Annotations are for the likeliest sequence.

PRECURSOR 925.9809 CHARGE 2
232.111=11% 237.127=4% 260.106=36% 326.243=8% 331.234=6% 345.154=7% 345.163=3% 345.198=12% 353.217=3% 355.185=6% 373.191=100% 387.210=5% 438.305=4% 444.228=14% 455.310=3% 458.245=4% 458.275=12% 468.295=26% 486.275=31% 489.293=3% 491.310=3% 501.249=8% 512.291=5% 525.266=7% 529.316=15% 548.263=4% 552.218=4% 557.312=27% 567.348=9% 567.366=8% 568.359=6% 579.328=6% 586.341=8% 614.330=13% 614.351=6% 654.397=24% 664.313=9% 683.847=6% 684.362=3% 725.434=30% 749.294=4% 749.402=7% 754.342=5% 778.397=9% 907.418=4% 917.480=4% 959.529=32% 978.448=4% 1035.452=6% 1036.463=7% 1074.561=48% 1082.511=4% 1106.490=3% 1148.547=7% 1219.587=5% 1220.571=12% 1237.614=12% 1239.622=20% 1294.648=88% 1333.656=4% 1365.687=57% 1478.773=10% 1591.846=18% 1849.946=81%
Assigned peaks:
331.23  y3
468.30  y4
567.37  y5
654.40  y6
725.43  y7
959.53  y9
1074.56  y10
1237.61  y11
1294.65  y12
1365.69  y13
1478.77  y14
1591.85  y15
260.11  b2
373.19  b3
486.28  b4
557.31  b5
614.33  b6
355.19  b3-H2O
232.11  a2
345.20  a3
529.32  a5
586.34  a6
917.48  precursor-NH3 2+
326.24  internal-VIL
Sequence: C[+57.0215]VILAGYDSFASVHALK (prob. 99%)
Chemical formula: C84H131N21O24S
Theoretical neutral mass: 1849.9397 Da
Error: +4.1 ppm
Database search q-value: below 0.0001
Neutral mass: 1849.947 Da
Order not shown by the fragments: C1-V2, S9-F10, A15-K17

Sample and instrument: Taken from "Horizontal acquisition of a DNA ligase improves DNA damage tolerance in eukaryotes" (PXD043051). The sample material stems from Adineta vaga. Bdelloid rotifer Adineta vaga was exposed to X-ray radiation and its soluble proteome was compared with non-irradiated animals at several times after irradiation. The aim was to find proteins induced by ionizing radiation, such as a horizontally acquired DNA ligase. Recorded for this sample: material: whole animal soluble protein extract. The digesting enzyme was trypsin. Analysis was carried out on timsTOF Pro.